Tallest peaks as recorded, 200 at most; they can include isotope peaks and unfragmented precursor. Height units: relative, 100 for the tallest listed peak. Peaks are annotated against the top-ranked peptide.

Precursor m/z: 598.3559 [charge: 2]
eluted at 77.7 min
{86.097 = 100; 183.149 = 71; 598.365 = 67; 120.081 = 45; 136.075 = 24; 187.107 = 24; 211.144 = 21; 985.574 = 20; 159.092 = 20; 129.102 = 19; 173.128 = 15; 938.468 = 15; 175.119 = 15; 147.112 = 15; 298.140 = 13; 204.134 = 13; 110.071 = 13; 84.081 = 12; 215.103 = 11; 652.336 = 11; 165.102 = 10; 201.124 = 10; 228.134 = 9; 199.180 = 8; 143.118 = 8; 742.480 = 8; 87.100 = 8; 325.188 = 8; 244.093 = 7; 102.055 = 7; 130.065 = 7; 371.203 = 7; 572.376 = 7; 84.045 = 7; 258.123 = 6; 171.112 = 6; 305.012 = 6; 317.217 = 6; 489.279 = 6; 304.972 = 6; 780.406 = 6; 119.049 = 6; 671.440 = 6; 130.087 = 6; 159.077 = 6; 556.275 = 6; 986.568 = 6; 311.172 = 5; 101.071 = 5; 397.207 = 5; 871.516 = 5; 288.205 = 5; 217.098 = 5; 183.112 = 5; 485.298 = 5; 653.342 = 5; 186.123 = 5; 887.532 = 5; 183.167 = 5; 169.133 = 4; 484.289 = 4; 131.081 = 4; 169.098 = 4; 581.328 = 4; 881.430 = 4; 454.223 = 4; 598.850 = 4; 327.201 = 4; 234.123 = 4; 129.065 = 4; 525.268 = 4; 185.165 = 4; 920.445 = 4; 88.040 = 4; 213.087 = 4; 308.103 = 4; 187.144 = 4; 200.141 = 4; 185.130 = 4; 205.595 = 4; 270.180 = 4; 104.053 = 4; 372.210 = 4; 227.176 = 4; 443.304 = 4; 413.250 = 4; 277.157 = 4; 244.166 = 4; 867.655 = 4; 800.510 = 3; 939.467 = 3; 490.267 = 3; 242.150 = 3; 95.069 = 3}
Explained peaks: 147.11 = y1 +K, 204.13 = y2 +G, 317.22 = y3 +L, 572.38 = y6 +AAL, 671.44 = y7 +V, 742.48 = y8 +A, 871.52 = y9 +E, 985.57 = y10 +N, 211.14 = b2 +PI, 325.19 = b3 +N, 454.22 = b4 +E, 525.27 = b5 +A, 129.10 = y1-H2O, 130.09 = y1-NH3, 186.12 = y2-H2O, 187.11 = y2-NH3, 484.29 = y10-H2O^2, 183.15 = a2, 242.15 = int(AVA), 84.05 = Imm-E-H2O, 84.08 = Imm-K-NH3, 86.10 = Imm-L/I, 102.06 = Imm-E, 87.10 = Imm-L/I isotope
Plausible peptides:
#1 PINEAVAALLGK - 99%
Modified residues: none | Formula: C54H94N14O16 | Error: +0.0 ppm | Intensity explained: 41% | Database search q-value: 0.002 | Neutral mass: 1194.697 Da | Termini: one end was not made by the enzyme | Residues the ladder does not order: P1-I2, A7-L9

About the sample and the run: The sample was digested using trypsin. Fragmentation by HCD; spectra measured on Q Exactive HF-X.